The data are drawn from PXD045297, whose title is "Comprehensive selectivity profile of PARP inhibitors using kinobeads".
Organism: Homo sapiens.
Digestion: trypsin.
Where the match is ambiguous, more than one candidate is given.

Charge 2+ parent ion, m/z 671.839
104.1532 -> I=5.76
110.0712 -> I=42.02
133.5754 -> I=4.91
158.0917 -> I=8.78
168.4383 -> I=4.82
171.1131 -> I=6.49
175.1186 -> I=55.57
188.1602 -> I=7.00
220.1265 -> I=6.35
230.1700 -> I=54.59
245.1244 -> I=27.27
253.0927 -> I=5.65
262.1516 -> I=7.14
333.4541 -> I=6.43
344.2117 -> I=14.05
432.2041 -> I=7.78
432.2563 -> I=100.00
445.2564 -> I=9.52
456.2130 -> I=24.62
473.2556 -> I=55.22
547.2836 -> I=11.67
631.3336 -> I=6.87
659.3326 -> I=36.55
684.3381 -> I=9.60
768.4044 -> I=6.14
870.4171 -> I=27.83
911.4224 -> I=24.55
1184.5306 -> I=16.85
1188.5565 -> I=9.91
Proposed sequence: [TMT6plex]-NEWHDAVSR [0.99]
PTMs: a TMT 6/10/11-plex tag on the N-terminus | Calculated mass: 1341.6629 Da | Explained intensity: 87% | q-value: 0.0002 | Taxon: Homo sapiens | Precursor neutral mass: 1341.663 Da | Specificity: one end was not made by the enzyme
Peak annotations: y1 = 175.1186, y2 = 262.1516, y4 = 432.2563, y5 = 547.2836, y6 = 684.3381, y7 = 870.4171, b1 = 344.2117, b2 = 473.2556, b3 = 659.3326, b5 = 911.4224, b5^2 = 456.2130, y1-17 = 158.0917, y2-17 = 245.1244, a2 = 445.2564, a3 = 631.3336, int AV = 171.1131, int HD = 253.0927, imm(H) = 110.0712, intact tag = 230.1700